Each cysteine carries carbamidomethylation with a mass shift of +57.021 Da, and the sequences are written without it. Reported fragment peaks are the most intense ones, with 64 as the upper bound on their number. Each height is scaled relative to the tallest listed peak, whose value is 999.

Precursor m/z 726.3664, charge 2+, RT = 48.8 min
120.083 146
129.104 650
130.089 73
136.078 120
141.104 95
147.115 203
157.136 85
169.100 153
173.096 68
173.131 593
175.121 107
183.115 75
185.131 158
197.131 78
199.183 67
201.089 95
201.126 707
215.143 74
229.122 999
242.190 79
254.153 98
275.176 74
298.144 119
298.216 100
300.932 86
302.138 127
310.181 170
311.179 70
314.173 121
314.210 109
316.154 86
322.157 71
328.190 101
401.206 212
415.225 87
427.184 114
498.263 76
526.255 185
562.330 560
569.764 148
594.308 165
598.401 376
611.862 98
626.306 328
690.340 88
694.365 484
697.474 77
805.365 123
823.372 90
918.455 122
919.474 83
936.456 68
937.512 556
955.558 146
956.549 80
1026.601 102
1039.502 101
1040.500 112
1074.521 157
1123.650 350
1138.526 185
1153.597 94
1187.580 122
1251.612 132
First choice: SILSDLEKDEM[Oxidation]R
Certainty: high, 99%
Modified residues: oxidation on M11
Share of listed intensity explained: 34%
Cleavages seen: 6 of 11
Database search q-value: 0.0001
Source protein: Polyribonucleotide nucleotidyltransferase (pnp, A0A1D2KHP7)
Protein positions: 299-310
Neutral mass: 1450.718 Da
Marked peaks: a2 (173.131) | y1 (175.121) | b2-18 (183.115) | b2 (201.126) | int(LSD-18) (298.144) | b3 (314.210) | int(LSD) (316.154) | y2 (322.157) | b5-18 (498.263) | y9(2+) (569.764) | y10-64(2+) (594.308) | y10(2+) (626.306) | precursor-64(2+) (694.365) | y6-18 (805.365) | y6 (823.372) | y7-18 (918.455) | y7 (936.456) | y9-64 (1074.521) | y9 (1138.526) | y10 (1251.612)

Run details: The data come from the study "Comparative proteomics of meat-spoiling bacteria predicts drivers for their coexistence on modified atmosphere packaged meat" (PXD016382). Proteolytic enzyme: trypsin. MS instrument: Q Exactive HF-X | fragmentation: HCD.